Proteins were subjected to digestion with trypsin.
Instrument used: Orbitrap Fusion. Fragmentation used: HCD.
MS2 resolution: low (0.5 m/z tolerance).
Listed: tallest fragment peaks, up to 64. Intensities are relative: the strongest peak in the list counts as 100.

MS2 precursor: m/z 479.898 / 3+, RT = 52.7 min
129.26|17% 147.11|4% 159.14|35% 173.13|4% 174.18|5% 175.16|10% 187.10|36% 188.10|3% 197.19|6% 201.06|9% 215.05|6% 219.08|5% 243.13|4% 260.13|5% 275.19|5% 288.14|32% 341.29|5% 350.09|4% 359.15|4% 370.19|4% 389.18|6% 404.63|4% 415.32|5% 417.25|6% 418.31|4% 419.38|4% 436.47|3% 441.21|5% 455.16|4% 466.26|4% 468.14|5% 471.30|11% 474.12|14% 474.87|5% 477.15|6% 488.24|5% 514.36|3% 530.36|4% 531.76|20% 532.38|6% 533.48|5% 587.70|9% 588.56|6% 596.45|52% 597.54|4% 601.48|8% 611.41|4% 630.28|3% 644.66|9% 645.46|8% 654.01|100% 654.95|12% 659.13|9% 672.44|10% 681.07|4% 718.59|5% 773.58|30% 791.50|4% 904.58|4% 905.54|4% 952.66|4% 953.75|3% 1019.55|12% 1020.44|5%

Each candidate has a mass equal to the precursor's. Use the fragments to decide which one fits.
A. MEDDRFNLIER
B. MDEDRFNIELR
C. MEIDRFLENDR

Best fit: B
Matched ions (b and y): 9 for A, 11 for B and 8 for C.

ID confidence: confident, 99%
Fragment assignments:
* 175.16 = y1
* 219.08 = a2
* 288.14 = y2
* 417.25 = y3
* 530.36 = y4
* 531.76 = y8++
* 587.70 = y9-H2O++ or y9-NH3++
* 596.45 = y9++
* 654.01 = y10++
* 791.50 = y6